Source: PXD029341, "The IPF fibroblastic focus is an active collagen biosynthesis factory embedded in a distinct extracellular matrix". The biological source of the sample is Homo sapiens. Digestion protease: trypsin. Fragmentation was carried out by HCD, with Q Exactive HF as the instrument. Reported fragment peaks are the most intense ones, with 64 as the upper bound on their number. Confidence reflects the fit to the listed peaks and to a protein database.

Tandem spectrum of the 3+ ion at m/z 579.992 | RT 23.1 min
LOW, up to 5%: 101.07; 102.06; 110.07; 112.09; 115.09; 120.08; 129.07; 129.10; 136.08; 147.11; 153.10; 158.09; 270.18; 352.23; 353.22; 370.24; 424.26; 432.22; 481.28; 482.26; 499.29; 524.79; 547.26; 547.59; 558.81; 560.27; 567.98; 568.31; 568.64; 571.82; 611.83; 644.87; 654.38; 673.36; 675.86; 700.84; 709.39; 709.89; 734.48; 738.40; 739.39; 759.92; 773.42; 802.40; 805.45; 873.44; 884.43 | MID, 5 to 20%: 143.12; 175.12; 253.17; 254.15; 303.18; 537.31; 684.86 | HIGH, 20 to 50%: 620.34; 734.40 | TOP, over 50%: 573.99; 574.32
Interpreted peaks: 175.12 is y1 +R, 303.18 is y3 +GA, 432.22 is y4 +E, 560.27 is y5 +Q, 673.36 is y6 +L, 802.40 is y7 +E, 873.44 is y8 +A, 571.82 is y10^2+ +LR, 620.34 is y11^2+ +P, 684.86 is y12^2+ +E, 734.40 is y13^2+ +V, 805.45 is y14^2+ +K(me), 537.31 is y14^3+, 370.24 is b3 +QK(me)V, 499.29 is b4 +E, 158.09 is y1-17, 611.83 is y11-17^2+, 675.86 is y12-18^2+, 253.17 is b2-18, 254.15 is b2-17, 352.23 is b3-18, 353.22 is b3-17, 481.28 is b4-18, 482.26 is b4-17, 424.26 is b7-18^2+, 524.79 is b9-17^2+, 644.87 is b11-18^2+, 709.39 is b12-18^2+, 709.89 is b12-17^2+, 738.40 is b13-17^2+, 773.42 is b14-18^2+, 101.07 is a1, 573.99 is p-18^3+, 574.32 is p-17^3+, 129.07 is internal-GA, 102.06 is Imm-E, 112.09 is Imm-R-17
Best candidate: QK(me)VEPLRAELQEGAR
Match probability: 90%
Modified residues: methylation on K2
Monoisotopic mass: 1736.9533 Da
Matched intensity: 87%
Protein's organism: Homo sapiens
Neutral mass: 1736.954 Da